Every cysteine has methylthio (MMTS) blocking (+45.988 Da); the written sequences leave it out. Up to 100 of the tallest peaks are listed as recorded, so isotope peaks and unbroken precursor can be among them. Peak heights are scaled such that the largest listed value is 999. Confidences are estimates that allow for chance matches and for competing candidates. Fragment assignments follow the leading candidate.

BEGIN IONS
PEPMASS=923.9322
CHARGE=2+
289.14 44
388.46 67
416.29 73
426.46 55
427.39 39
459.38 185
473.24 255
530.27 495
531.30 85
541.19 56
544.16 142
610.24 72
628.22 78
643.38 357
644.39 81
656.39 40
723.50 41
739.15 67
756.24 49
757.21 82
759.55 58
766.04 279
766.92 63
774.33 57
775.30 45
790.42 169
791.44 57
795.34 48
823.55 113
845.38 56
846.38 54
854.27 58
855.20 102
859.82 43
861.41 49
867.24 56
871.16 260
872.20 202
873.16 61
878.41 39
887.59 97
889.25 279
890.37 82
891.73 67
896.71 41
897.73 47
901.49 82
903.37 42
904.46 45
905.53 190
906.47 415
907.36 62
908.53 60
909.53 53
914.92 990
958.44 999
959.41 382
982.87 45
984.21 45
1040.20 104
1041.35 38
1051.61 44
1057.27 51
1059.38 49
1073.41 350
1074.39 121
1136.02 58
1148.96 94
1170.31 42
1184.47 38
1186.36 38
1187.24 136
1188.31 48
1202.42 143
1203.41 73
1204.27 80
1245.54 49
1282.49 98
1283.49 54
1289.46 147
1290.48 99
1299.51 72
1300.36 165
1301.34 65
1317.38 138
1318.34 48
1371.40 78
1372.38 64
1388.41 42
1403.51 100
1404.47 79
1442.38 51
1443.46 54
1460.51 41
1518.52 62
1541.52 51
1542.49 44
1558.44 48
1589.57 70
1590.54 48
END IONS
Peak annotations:
ion	m/z
y2	289.14
y4	459.38
y5	530.27
y5 M+1	531.30
b5-17	541.19
b6-17	628.22
y6	643.38
y6 M+1	644.39
b7-18	756.24
b7-17	757.21
b7	774.33
y7	790.42
y7 M+1	791.44
y15^2	795.34
y16^2	859.82
y8	861.41
b8-18	871.16
b8	889.25
b8 M+1	890.37
precursor-18^2	914.92
y9	958.44
y9 M+1	959.41
b10-17	1040.20
b10-17 M+1	1041.35
b10	1057.27
y10	1073.41
y10 M+1	1074.39
y11-18	1184.47
b11-18	1186.36
b11-17	1187.24
b11-17 M+1	1188.31
y11	1202.42
y11 M+1	1203.41
b11	1204.27
y12	1289.46
y12 M+1	1290.48
b12-18	1299.51
b12-17	1300.36
b12-17 M+1	1301.34
b12	1317.38
b12 M+1	1318.34
b13-17	1371.40
b13-17 M+1	1372.38
b13	1388.41
y13	1403.51
y13 M+1	1404.47
y14	1518.52
b15-17	1541.52
b15-17 M+1	1542.49
y15	1589.57
y15 M+1	1590.54
First choice: QEADNSEDPAFIAAVNR, 99%
Molecular formula: C77H119N23O30 | Theoretical neutral mass: 1845.8493 Da | Share of listed intensity explained: 65% | Residues the ladder does not order: A14-V15, N16-R17

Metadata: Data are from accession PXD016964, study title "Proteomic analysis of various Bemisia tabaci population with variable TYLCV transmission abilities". The sample was obtained from Bemisia tabaci. The sample: material: whole adult insects; medium: cotton seedlings. Proteins were digested with trypsin. These spectra were measured on LTQ Orbitrap Velos. Fragment tolerance: 0.5 m/z.